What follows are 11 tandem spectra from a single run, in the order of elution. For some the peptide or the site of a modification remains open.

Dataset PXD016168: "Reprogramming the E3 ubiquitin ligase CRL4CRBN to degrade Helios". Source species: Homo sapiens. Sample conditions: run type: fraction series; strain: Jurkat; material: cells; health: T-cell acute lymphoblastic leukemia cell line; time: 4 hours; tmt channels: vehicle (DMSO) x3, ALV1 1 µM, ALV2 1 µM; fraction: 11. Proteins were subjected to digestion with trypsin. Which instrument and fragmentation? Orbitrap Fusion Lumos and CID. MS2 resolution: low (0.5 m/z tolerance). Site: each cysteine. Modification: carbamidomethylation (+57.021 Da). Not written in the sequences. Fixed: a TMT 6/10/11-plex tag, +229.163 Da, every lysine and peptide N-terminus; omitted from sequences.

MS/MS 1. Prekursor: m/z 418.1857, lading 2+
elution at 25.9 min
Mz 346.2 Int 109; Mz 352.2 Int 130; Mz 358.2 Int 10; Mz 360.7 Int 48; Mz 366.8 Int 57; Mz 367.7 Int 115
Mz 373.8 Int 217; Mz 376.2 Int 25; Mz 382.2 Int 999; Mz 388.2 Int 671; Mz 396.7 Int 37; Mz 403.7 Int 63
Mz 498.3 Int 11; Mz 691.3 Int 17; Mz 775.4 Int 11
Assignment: unidentified

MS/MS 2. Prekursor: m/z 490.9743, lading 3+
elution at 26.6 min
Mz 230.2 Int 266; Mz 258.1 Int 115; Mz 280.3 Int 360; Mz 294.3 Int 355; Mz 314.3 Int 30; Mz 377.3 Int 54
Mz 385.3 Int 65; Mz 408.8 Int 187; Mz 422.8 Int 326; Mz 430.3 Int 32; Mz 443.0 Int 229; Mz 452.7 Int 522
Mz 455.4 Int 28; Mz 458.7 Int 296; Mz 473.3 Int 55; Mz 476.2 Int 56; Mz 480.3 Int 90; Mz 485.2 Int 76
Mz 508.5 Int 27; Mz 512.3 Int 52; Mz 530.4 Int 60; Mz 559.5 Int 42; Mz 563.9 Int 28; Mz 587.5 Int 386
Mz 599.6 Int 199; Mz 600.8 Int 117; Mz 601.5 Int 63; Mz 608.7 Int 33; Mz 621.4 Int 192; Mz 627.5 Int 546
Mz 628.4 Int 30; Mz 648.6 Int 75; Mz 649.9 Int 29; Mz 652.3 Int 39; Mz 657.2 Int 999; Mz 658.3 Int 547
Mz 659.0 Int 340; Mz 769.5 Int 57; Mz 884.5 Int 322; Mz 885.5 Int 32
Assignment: unknown

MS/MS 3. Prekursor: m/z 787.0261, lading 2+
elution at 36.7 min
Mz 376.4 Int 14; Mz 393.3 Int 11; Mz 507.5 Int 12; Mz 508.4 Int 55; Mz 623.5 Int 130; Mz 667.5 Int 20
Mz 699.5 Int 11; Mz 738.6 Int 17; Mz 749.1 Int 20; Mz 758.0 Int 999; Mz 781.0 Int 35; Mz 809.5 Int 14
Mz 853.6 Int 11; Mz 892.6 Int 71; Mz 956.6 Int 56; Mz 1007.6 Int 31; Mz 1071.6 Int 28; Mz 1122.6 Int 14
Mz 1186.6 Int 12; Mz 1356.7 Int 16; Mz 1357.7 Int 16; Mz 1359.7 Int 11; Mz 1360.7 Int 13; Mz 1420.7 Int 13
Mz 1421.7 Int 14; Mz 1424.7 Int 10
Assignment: unidentified

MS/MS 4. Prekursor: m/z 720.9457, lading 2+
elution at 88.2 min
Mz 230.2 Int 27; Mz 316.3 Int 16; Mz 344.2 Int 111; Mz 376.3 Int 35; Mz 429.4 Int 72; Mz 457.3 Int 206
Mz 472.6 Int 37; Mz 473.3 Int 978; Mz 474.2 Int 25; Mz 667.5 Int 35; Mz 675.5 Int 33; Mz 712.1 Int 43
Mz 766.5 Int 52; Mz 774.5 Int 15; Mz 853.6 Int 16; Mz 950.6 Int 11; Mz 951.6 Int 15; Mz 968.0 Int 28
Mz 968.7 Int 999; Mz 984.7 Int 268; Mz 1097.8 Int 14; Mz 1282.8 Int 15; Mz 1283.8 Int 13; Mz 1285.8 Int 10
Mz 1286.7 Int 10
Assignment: LNPDVLSPK
Conf.: weak
Alternatives: n/a
Fragment annotation:
Mz 230.2 Int 27 [unknown]; Mz 316.3 Int 16 [unknown]; Mz 344.2 Int 111 [unknown]; Mz 376.3 Int 35 [y1]; Mz 429.4 Int 72 [a2]; Mz 457.3 Int 206 [b2]
Mz 472.6 Int 37 [unknown]; Mz 473.3 Int 978 [y2]; Mz 474.2 Int 25 [y2 M+1]; Mz 667.5 Int 35 [unknown]; Mz 675.5 Int 33 [unknown]; Mz 712.1 Int 43 [precursor-H2O++]
Mz 766.5 Int 52 [unknown]; Mz 774.5 Int 15 [unknown]; Mz 853.6 Int 16 [unknown]; Mz 950.6 Int 11 [b7-H2O]; Mz 951.6 Int 15 [b7-NH3]; Mz 968.0 Int 28 [unknown]
Mz 968.7 Int 999 [b7]; Mz 984.7 Int 268 [y7]; Mz 1097.8 Int 14 [unknown]; Mz 1282.8 Int 15 [unknown]; Mz 1283.8 Int 13 [unknown]; Mz 1285.8 Int 10 [unknown]
Mz 1286.7 Int 10 [unknown]

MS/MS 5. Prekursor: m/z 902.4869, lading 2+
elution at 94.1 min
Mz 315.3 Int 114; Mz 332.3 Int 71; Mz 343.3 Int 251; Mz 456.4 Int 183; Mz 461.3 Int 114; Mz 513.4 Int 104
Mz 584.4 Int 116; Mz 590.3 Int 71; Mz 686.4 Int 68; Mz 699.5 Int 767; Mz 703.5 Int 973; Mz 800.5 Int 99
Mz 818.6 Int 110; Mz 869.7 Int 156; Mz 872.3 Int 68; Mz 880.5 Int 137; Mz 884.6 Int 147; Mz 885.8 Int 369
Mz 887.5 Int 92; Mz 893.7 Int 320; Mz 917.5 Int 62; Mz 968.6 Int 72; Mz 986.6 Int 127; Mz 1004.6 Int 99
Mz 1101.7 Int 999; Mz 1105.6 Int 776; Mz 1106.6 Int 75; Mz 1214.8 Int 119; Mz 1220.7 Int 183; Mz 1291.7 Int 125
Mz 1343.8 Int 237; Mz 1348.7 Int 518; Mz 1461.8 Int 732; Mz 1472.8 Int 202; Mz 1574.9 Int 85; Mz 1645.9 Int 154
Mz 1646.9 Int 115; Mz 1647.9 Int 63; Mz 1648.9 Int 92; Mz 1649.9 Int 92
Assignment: not identified

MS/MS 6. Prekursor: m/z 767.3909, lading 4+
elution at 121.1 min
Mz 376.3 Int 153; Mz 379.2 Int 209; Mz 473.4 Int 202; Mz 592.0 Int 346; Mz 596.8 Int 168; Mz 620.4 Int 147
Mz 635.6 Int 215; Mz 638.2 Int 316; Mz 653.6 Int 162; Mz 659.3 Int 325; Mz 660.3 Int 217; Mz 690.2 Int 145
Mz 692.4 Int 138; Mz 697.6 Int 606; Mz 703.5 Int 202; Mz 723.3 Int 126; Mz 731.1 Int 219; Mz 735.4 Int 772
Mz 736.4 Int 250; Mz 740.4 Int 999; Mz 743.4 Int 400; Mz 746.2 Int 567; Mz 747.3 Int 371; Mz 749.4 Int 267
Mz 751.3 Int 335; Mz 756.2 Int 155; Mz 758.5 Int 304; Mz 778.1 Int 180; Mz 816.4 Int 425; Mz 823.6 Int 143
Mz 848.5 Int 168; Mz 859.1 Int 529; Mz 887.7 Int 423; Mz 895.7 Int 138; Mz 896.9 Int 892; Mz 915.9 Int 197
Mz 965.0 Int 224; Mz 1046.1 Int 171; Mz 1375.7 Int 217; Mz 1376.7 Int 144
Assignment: no peptide assigned

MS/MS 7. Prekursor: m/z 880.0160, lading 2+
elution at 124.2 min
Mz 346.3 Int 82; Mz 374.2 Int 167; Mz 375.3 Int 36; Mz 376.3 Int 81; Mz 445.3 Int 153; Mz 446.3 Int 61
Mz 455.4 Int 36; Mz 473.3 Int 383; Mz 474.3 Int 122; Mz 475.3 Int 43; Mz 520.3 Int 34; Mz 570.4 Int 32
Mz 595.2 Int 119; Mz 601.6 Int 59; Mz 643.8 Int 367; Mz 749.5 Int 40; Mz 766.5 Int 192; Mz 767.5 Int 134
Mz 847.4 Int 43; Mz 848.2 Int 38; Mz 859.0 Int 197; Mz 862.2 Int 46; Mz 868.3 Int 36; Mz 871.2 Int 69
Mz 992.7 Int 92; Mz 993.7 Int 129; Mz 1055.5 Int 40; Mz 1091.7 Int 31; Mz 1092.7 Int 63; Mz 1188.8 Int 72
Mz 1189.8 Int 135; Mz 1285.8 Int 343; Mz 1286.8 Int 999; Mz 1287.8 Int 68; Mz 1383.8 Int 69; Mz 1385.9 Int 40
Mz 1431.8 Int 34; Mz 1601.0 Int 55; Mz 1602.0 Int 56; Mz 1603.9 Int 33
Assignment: no confident match

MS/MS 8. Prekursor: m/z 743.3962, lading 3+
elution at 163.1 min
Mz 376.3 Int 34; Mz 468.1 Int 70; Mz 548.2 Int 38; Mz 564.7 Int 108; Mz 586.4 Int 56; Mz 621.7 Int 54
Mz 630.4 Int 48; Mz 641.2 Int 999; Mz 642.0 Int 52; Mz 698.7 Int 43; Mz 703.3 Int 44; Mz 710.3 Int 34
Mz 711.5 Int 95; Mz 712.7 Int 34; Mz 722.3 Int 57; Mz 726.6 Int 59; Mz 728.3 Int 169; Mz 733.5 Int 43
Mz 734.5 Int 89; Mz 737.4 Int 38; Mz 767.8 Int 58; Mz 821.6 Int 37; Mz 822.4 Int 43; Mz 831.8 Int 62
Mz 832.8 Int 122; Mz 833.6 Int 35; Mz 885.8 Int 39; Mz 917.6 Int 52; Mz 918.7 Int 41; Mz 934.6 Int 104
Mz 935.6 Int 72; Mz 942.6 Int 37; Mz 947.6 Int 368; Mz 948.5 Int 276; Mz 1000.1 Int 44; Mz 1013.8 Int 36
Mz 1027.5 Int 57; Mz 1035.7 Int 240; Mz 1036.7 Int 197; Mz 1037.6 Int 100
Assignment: not identified

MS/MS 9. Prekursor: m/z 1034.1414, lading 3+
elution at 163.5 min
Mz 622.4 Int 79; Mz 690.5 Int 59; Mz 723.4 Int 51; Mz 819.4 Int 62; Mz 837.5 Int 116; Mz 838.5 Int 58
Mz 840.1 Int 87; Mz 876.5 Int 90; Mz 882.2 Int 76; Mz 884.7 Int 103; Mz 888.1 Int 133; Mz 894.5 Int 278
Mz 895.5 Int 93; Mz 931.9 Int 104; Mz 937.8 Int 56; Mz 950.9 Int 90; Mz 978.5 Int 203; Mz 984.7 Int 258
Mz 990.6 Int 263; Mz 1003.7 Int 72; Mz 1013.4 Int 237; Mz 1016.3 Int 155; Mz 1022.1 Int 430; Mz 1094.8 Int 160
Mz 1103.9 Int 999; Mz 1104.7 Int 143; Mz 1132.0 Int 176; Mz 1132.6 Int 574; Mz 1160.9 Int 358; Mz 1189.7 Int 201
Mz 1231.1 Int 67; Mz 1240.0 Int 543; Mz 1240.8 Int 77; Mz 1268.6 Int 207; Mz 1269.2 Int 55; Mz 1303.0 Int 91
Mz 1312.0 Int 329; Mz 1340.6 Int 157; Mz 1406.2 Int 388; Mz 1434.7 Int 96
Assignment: unidentified

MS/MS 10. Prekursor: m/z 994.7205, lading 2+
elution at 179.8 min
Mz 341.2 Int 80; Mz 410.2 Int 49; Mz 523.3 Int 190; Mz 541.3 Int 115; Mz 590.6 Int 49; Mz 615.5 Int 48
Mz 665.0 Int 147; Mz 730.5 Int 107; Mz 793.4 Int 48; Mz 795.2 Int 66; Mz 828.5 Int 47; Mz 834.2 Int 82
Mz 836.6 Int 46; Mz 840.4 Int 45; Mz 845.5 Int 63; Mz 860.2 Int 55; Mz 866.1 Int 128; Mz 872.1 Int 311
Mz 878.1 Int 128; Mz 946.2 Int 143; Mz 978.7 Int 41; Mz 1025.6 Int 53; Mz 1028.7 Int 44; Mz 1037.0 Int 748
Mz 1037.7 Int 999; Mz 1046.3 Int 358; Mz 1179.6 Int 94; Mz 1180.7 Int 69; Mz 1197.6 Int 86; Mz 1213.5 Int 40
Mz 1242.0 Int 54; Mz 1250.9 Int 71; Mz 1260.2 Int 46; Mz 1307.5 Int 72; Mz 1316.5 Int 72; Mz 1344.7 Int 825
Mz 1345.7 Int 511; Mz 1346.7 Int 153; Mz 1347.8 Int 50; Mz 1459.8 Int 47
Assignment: not identified

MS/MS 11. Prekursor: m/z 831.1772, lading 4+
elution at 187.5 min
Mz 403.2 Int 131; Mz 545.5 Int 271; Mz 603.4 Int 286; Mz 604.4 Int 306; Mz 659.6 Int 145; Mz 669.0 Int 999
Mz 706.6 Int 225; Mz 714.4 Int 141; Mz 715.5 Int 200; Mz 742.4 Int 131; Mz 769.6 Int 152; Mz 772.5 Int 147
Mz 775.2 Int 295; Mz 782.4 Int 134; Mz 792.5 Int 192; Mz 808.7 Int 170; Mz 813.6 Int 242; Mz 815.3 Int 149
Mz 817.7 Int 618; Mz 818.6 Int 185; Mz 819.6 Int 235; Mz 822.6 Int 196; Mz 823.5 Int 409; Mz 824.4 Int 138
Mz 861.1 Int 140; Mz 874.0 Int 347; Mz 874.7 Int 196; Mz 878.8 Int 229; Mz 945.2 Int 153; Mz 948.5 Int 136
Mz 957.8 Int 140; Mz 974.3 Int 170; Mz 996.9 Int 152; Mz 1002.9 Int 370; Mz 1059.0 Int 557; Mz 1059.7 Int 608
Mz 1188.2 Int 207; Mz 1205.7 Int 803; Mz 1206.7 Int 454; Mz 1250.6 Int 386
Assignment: unidentified